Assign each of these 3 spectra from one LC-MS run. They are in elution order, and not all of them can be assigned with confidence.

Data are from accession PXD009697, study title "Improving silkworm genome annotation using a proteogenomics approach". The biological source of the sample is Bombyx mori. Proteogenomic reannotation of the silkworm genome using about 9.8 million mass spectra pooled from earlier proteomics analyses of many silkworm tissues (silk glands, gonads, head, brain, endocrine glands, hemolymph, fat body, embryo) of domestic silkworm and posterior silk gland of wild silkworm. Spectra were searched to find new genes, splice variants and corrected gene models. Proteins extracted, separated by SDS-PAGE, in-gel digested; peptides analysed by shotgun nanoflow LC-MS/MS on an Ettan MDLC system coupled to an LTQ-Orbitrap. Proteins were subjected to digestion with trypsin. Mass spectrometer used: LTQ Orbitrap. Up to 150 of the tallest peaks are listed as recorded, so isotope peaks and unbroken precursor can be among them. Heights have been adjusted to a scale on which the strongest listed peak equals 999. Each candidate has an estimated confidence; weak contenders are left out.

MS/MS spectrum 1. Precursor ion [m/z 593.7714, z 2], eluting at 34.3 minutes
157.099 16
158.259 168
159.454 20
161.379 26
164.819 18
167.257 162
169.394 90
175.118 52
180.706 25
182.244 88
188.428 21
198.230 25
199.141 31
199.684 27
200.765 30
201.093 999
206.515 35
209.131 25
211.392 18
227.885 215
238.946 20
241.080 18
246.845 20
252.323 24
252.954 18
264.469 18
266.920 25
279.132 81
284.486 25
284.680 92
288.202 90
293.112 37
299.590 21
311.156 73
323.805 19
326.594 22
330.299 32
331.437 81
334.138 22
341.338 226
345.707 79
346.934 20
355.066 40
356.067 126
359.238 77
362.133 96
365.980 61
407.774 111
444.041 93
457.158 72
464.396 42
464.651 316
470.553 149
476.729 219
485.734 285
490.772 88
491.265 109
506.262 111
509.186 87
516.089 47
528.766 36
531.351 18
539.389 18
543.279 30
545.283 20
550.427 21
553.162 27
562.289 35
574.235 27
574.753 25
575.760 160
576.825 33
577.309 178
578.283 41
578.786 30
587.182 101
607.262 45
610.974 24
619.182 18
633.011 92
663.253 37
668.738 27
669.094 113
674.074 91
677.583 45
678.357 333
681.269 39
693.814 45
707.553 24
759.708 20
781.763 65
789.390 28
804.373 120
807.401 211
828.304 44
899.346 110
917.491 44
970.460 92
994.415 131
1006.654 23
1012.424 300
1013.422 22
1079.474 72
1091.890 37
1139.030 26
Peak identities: {"175.118": "y1", "288.202": "y2", "359.238": "y3", "577.309": "y5", "678.357": "y6", "807.401": "y7", "970.460": "y8", "485.734": "y8²⁺", "509.186": "b4", "681.269": "b6", "828.304": "b7", "899.346": "b8", "1012.424": "b9", "789.390": "y7-H2O", "476.729": "y8-H2O²⁺", "362.133": "b3-H2O", "663.253": "b6-H2O", "994.415": "b9-H2O", "1013.422": "b9 M+1"}
Proposed peptide: N[+0.9840]TYETAM[+15.9949]AIR [0.99]
Modifications: deamidation on N1 and oxidation on M7; Source protein: Large ribosomal subunit protein uL22 (RpL17, Q5UAS2); Organism: Bombyx mori

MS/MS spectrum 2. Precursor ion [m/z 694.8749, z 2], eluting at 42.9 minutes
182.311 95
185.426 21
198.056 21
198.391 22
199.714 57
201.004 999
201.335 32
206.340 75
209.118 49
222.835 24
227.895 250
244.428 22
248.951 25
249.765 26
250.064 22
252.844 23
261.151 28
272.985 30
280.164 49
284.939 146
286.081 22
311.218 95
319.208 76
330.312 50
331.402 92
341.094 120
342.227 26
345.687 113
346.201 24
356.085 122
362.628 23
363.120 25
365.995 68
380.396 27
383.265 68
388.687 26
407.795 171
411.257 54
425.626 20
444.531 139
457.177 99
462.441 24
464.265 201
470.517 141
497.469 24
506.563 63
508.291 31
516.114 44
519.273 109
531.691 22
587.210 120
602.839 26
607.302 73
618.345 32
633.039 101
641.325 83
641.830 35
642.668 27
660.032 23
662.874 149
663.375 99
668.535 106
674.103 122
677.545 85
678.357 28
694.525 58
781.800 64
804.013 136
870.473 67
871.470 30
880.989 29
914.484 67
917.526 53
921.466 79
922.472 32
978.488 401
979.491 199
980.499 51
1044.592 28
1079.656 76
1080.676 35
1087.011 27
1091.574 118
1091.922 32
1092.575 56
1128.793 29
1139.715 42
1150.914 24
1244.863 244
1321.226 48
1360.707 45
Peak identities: {"519.273": "y5", "618.345": "y6", "921.466": "y9", "978.488": "y10", "1091.574": "y11", "602.839": "y12²⁺", "411.257": "b4", "870.473": "b9", "280.164": "b3-H2O", "383.265": "a4", "662.874": "prec-CH4SO²⁺", "663.375": "prec-CH4SO²⁺ M+1", "871.470": "b9 M+1", "922.472": "y9 M+1", "979.491": "y10 M+1", "980.499": "y10 M+2", "1092.575": "y11 M+1"}
Proposed peptide: PSLIGGM[+15.9949]VVSIGDK [0.80]

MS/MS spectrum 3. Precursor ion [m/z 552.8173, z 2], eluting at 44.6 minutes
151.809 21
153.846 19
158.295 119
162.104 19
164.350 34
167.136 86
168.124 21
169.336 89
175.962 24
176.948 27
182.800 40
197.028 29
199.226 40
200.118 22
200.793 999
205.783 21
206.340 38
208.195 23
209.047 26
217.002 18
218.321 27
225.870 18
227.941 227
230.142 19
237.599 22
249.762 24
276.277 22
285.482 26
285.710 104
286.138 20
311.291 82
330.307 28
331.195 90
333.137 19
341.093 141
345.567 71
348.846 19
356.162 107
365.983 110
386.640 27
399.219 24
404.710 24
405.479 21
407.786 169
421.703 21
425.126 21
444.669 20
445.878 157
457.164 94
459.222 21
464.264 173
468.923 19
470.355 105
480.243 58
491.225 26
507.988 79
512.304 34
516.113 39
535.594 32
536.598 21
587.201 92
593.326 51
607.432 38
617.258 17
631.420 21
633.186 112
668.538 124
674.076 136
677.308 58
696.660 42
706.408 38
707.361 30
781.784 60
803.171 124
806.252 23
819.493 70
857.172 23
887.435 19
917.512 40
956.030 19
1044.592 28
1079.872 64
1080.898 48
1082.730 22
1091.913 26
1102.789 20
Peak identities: {"480.243": "y4", "593.326": "y5", "706.408": "y6", "819.493": "y7", "286.138": "b3", "399.219": "b4", "512.304": "b5"}
Proposed peptide: DAVLLIFAN[+0.9840]K [0.50]